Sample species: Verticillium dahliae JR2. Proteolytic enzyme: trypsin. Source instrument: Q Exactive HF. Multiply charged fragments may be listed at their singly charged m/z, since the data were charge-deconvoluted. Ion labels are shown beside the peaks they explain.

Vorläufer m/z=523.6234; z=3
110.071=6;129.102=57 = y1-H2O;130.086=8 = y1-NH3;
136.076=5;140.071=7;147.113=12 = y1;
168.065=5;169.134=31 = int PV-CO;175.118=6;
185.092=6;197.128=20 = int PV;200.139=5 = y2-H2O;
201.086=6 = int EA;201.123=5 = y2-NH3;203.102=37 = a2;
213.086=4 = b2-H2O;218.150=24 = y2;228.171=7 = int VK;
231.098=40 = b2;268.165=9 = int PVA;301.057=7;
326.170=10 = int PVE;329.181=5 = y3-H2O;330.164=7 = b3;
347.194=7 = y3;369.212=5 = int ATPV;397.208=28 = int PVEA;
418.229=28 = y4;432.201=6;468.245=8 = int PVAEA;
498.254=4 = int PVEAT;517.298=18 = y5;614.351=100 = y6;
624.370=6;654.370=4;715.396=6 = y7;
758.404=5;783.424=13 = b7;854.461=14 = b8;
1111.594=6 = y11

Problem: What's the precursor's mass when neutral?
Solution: From (m/z − 1.00728) × 3 we get 1567.848 Da.

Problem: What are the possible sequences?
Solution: TEVKPVEATPVAEAK
Probability: 0.99